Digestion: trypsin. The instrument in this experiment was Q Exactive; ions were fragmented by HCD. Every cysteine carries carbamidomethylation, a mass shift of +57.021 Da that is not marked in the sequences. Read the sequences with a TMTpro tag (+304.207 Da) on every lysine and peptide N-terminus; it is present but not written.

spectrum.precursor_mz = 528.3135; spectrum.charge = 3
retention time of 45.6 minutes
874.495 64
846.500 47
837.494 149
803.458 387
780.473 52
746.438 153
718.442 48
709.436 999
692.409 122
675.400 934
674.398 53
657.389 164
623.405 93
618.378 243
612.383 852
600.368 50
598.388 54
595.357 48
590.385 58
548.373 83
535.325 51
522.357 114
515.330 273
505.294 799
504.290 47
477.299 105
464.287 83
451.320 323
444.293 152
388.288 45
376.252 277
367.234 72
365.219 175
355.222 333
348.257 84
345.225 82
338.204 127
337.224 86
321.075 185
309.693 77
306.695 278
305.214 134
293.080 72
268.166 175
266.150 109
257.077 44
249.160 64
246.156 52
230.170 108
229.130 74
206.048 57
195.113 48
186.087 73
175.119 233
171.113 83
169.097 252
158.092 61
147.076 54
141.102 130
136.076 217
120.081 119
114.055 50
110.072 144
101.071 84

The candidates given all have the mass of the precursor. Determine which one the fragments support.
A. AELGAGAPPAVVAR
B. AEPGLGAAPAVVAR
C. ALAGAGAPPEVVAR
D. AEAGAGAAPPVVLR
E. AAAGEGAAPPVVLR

A, sequence AELGAGAPPAVVAR.

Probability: 99%
Annotation: 141.102 int(AP-CO) | 158.092 y1-NH3+ | 169.097 int(AP) | 171.113 int(LG) | 175.119 y1+ | 186.087 int(GAG) | 195.113 int(PP) | 229.130 y2-NH3+ | 246.156 y2+ | 266.150 int(APP) | 268.166 int(PAV) | 305.214 whole tag | 306.695 y6++ | 345.225 y3+ | 348.257 a1+ | 355.222 y7++ | 365.219 int(PPAV) | 367.234 int(PAVV) | 376.252 b1+ | 444.293 y4+ | 464.287 int(PPAVV) | 477.299 a2+ | 505.294 b2+ | 515.330 y5+ | 535.325 int(PPAVVA) | 590.385 a3+ | 595.357 y6-NH3+ | 600.368 b3-H2O+ | 612.383 y6+ | 618.378 b3+ | 657.389 b4-H2O+ | 675.400 b4+ | 692.409 y7-NH3+ | 709.436 y7+ | 718.442 a5+ | 746.438 b5+ | 780.473 y8+ | 803.458 b6+ | 837.494 y9+ | 846.500 a7+ | 874.495 b7+